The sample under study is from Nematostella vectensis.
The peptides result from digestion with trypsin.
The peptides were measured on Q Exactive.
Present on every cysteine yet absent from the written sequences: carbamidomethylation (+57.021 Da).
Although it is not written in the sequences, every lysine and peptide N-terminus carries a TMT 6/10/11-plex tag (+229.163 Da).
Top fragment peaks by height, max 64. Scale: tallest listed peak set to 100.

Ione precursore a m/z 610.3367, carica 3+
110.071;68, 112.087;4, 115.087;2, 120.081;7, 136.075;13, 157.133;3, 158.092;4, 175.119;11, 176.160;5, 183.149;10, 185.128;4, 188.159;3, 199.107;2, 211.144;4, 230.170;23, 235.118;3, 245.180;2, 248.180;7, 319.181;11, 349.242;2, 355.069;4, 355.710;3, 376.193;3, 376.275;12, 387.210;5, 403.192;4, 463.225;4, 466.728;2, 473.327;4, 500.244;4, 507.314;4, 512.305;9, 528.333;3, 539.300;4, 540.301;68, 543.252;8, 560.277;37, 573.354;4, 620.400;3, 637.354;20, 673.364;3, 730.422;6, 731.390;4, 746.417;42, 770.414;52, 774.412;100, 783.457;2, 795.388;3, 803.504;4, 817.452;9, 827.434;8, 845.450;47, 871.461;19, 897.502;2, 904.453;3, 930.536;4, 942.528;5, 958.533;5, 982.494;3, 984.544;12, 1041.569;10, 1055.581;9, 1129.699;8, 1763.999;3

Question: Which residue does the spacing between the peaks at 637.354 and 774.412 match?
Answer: A residue mass of 137.059, that of histidine (H), matches the observed gap of 137.058.

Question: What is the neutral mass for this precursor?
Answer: A neutral mass of 1827.988 Da follows from (m/z − 1.00728) × 3.

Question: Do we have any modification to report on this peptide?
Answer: No.

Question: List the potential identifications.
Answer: FYPHAITPLPSSGGR
Confidence: 99%

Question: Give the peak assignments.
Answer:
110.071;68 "H immonium", 112.087;4 "R-NH3 immonium", 115.087;2 "unassigned", 120.081;7 "F immonium", 136.075;13 "Y immonium", 157.133;3 "internal AI-CO", 158.092;4 "y1-NH3", 175.119;11 "y1", 176.160;5 "unassigned", 183.149;10 "internal PL-CO", 185.128;4 "internal AI", 188.159;3 "unassigned", 199.107;2 "internal TP", 211.144;4 "internal PL", 230.170;23 "cleaved tag", 235.118;3 "internal PH", 245.180;2 "unassigned", 248.180;7 "unassigned", 319.181;11 "unassigned", 349.242;2 "a1", 355.069;4 "unassigned", 355.710;3 "unassigned", 376.193;3 "y4", 376.275;12 "unassigned", 387.210;5 "unassigned", 403.192;4 "unassigned", 463.225;4 "y5", 466.728;2 "unassigned", 473.327;4 "unassigned", 500.244;4 "unassigned", 507.314;4 "unassigned", 512.305;9 "a2", 528.333;3 "unassigned", 539.300;4 "unassigned", 540.301;68 "b2", 543.252;8 "y6-NH3", 560.277;37 "y6", 573.354;4 "unassigned", 620.400;3 "unassigned", 637.354;20 "b3", 673.364;3 "y7", 730.422;6 "unassigned", 731.390;4 "unassigned", 746.417;42 "a4", 770.414;52 "y8", 774.412;100 "b4", 783.457;2 "unassigned", 795.388;3 "unassigned", 803.504;4 "unassigned", 817.452;9 "a5", 827.434;8 "b5-H2O", 845.450;47 "b5", 871.461;19 "y9", 897.502;2 "unassigned", 904.453;3 "unassigned", 930.536;4 "a6", 942.528;5 "unassigned", 958.533;5 "b6", 982.494;3 "unassigned", 984.544;12 "y10", 1041.569;10 "b7-H2O", 1055.581;9 "y11", 1129.699;8 "unassigned", 1763.999;3 "unassigned"